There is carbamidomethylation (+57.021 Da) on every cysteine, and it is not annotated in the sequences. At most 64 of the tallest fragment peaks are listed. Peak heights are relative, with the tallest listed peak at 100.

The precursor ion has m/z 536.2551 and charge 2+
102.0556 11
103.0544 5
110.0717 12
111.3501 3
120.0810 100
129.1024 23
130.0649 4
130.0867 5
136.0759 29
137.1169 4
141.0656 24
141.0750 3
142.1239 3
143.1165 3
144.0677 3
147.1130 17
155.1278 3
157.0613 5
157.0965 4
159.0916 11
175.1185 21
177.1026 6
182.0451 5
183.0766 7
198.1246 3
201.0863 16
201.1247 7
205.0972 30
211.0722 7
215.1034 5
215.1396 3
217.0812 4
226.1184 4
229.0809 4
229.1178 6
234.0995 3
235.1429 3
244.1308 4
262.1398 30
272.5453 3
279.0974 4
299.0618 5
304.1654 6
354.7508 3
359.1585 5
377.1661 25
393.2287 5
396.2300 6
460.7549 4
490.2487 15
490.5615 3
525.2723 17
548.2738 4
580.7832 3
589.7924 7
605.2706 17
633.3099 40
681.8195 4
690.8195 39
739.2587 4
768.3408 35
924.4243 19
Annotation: 120.0810 = F immonium, 129.1024 = y1-H2O, 130.0867 = y1-NH3, 136.0759 = Y immonium, 147.1130 = y1, 157.0965 = int. GV, 177.1026 = a2, 201.1247 = int. DI-CO, 205.0972 = b2, 229.1178 = int. DI, 244.1308 = y2-H2O, 262.1398 = y2, 279.0974 = int. YD, 304.1654 = b3, 359.1585 = y3-H2O, 377.1661 = y3, 490.2487 = y4, 768.3408 = y6, 924.4243 = y8
Plausible peptides:
1) FGVYDIDN(deam)K [99%]
Modifications: deamidation on N8 | Chemical formula: C49H70N10O17 | Monoisotopic mass: 1070.4920 Da | Mass error: +3.4 ppm | From protein: Copine-3 (CPNE3, O75131) | Organism: Homo sapiens | Residues whose order the peaks leave open: Y4-D5

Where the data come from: Organism: Homo sapiens. Recorded for this sample: material: FFPE prostate tissue; extract: whole cell protein extract; method: super-SILAC spike-in, SAX fractionation, Q Exactive. Digestion was done with trypsin. Peptide fragmentation: HCD.